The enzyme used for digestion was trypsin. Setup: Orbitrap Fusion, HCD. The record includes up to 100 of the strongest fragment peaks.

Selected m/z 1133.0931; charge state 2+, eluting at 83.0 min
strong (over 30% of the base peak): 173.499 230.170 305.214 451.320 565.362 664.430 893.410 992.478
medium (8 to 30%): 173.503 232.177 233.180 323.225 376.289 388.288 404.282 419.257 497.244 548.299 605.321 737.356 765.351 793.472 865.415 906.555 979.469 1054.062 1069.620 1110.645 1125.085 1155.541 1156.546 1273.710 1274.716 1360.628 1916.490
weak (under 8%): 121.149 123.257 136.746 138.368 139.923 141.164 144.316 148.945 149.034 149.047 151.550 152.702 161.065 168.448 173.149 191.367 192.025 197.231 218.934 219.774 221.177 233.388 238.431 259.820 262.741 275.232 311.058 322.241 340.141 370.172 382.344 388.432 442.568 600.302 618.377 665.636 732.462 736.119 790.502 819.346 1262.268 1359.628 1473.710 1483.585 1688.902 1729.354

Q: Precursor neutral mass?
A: 2264.172 Da, the result of (m/z minus 1.00728) times 2.

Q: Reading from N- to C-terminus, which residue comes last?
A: Residue: lysine (K).

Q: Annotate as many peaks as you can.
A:
whole tag 305.214
b1 419.257
y1 451.320
b2 548.299
y2 565.362
b3 605.321
y3 664.430
a4 737.356
b4 765.351
y4 793.472
a5 865.415
b5 893.410
y5 906.555
b6 992.478
y7 1110.645
b7 1155.541
b7 13C 1156.546
y8 1273.710
y8 13C 1274.716
b9 1359.628
b9 13C 1360.628

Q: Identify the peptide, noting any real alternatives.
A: [TMTpro]-NEGC[Carbamidomethyl]QVYGFLEVNK[TMTpro]
Confidence: 0.99

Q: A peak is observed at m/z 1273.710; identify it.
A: m/z 1273.710 is labelled y8, which refers to the last 8 residues (YGFLEVNK), charge 1+.

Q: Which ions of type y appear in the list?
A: y1, y2, y3, y4, y5, y7 and y8.